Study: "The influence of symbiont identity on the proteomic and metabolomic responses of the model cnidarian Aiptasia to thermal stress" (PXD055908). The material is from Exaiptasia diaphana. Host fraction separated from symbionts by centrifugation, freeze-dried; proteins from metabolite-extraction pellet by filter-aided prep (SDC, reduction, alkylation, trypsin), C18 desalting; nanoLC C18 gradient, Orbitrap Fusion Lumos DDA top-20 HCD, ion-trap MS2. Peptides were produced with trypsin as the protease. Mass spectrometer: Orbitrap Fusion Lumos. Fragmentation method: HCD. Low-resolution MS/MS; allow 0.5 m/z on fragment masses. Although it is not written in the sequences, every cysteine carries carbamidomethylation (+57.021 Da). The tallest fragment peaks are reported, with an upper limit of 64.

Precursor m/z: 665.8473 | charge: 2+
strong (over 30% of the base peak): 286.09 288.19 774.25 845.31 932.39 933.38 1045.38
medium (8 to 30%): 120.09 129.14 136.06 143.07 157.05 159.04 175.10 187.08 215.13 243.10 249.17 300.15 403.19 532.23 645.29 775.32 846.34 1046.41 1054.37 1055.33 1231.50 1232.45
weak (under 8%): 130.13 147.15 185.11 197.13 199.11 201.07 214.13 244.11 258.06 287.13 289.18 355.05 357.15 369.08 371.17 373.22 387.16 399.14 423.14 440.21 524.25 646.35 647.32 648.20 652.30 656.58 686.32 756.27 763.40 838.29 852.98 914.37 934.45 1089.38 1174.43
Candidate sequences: {"VGELSAELEDLR": "99%"}
Mods: none
Precursor mass error: +1.8 ppm
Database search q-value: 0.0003
Precursor neutral mass: 1329.680 Da
Annotated peaks: [(932.39, "y8"), (933.38, "y8 iso1"), (286.09, "b3"), (845.31, "y7"), (288.19, "y2"), (1045.38, "y9"), (774.25, "y6"), (157.05, "b2"), (846.34, "y7 iso1"), (645.29, "y5"), (1046.41, "y9 iso1"), (1231.50, "y11"), (129.14, "a2"), (775.32, "y6 iso1"), (175.10, "y1"), (532.23, "y4"), (1232.45, "y11 iso1"), (403.19, "y3"), (646.35, "y5 iso1"), (371.17, "a4"), (258.06, "a3"), (914.37, "y8-H2O"), (399.14, "b4"), (756.27, "y6-H2O"), (1174.43, "y10"), (686.32, "b7"), (423.14, "y7(2+)")]